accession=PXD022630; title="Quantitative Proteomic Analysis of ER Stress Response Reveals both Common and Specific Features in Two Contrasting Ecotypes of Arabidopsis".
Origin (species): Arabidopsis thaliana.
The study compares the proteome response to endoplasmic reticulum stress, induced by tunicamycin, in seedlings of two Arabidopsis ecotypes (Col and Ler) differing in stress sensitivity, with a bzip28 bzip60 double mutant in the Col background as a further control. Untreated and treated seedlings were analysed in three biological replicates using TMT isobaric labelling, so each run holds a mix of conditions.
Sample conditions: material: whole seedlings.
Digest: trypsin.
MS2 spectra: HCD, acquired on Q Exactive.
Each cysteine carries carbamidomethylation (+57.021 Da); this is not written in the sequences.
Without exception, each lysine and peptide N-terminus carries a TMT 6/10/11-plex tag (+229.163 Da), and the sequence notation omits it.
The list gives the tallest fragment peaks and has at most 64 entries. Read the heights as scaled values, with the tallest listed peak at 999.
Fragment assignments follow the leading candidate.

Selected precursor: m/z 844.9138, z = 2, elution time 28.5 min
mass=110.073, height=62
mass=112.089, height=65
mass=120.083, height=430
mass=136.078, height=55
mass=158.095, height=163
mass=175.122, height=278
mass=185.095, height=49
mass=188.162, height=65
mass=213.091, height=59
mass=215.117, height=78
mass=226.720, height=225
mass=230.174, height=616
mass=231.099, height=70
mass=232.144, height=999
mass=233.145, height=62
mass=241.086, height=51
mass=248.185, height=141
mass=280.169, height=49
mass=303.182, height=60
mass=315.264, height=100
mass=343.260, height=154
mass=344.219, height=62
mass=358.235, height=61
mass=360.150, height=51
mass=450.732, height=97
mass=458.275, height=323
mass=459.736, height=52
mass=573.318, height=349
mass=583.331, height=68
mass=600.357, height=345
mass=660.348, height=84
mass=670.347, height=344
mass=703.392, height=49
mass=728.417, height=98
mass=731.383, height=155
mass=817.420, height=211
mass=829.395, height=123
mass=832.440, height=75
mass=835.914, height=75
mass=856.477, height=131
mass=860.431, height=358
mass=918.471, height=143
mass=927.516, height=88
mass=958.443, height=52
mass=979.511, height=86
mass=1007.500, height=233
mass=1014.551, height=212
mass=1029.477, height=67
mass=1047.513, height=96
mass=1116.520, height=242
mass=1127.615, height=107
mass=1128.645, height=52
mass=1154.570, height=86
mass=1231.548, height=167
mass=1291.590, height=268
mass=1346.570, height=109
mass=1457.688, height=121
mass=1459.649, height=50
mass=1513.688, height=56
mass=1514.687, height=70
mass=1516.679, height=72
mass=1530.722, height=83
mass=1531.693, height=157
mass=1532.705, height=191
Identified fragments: 175.122 -> y1 +R, 232.144 -> y2 +G, 829.395 -> y7, 958.443 -> y8 +E, 1029.477 -> y9 +A, 1116.520 -> y10 +S, 1231.548 -> y11 +D, 1346.570 -> y12 +D, 343.260 -> b1 +L, 573.318 -> b3 +DD, 660.348 -> b4 +S, 731.383 -> b5 +A, 860.431 -> b6 +E, 1007.500 -> b7 +F, 1154.570 -> b8 +F, 1457.688 -> b11 +TSD, 1514.687 -> b12 +G, 158.095 -> y1-NH3, 215.117 -> y2-NH3, 315.264 -> a1, 703.392 -> a5, 832.440 -> a6, 979.511 -> a7, 835.914 -> precursor-H2O++, 112.089 -> immonium R-NH3, 120.083 -> immonium F, 230.174 -> cleaved tag, 233.145 -> y2 13C
Likeliest peptide: LDDSAEFFTSDGR
Confidence: very strong
Alternatives: n/a
Molecular formula: C70[13C]4H110N17[15N]O27
Theoretical neutral mass: 1687.7892 Da
Precursor mass error: +14.1 ppm
Bond coverage: 10 of 12
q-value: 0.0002